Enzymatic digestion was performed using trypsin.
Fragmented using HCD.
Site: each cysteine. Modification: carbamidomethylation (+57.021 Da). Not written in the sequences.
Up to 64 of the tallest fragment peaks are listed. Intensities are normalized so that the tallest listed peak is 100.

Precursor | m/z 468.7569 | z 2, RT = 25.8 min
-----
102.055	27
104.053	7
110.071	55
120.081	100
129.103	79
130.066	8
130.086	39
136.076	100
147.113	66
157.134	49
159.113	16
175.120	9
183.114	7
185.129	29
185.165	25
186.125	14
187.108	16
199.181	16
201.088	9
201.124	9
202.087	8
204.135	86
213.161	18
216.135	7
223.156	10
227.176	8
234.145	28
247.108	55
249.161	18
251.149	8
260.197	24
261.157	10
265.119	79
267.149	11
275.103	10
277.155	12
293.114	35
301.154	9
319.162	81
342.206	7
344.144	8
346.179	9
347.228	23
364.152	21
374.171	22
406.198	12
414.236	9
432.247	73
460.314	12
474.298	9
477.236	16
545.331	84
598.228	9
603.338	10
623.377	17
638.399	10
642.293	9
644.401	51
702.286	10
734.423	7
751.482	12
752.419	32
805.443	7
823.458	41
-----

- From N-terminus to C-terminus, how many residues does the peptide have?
  Residue count: 8.

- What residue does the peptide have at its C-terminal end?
  Lysine (K).

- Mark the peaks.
  y1 147.113 | y2 204.135 | y3 319.162 | y4 432.247 | y5 545.331 | y6 644.401 | b2 293.114 | y1-H2O 129.103 | y1-NH3 130.086 | y2-H2O 186.125 | y2-NH3 187.108 | y3-H2O 301.154 | y4-H2O 414.236 | b2-H2O 275.103 | b3-H2O 374.171 | a1 102.055 | a2 265.119 | int(VL-CO) 185.165 | int(LL-CO) 199.181 | int(VL) 213.161 | int(LL) 227.176 | int(LLD) 342.206 | immonium Y 136.076

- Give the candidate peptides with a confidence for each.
  EYVLLDGK (0.99)
Likely co-fragmented peptide: IAEYLLSK, charge 2, m/z 468.78; its peaks: b2 185.129 | y2 234.145 | y3 347.228 | y4 460.314 | b4 477.236 | y5 623.377 | y6 752.419 | y7 823.458